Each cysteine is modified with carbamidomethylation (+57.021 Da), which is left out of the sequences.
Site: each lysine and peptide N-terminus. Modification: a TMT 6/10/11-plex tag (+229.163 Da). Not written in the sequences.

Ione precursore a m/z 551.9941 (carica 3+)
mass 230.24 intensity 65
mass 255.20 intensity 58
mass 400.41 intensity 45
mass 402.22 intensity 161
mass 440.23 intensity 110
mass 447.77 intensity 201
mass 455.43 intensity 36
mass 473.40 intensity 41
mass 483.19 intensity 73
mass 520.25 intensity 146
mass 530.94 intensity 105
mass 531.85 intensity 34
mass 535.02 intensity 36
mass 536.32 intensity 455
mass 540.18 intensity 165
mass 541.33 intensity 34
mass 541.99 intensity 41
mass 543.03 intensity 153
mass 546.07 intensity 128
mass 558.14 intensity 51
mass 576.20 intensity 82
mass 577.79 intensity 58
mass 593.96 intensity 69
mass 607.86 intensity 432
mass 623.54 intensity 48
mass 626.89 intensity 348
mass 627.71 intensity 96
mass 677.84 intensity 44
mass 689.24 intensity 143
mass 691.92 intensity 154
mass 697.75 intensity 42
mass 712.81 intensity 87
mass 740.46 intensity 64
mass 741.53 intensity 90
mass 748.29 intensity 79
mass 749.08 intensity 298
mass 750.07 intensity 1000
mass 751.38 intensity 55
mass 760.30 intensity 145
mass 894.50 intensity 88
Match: GDSSLAPKPAPR
Conf.: near certain, 99%
PTMs: only the fixed ones
Cleavages seen: 7 of 11
From protein: Pre-mRNA-splicing factor RBM22 (PAPYR_4879, A0ABQ8UN12)
Protein's organism: Paratrimastix pyriformis
Order not fixed by the main ion series: G1-D2, P7-K8, P9-A10
Annotated peaks: b2 = 402.22, y4 = 440.23, y6²⁺ = 447.77, y7²⁺ = 483.19, y8²⁺ = 540.18, precursor-H2O³⁺ = 546.07, b4-H2O = 558.14, b4 = 576.20, b8²⁺ = 607.86, y10²⁺ = 626.89, b5 = 689.24, b10²⁺ = 691.92, b11²⁺ = 740.46, b6 = 760.30, y6 = 894.50

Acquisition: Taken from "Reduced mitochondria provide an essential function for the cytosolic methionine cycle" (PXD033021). The sample was sourced from Paratrimastix pyriformis. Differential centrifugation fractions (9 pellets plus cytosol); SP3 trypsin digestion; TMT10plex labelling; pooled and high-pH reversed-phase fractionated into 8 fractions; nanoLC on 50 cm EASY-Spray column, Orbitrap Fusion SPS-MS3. The digest was prepared with trypsin. Run on Orbitrap Fusion, fragmented with CID. Expect fragment mass errors of up to 0.5 m/z.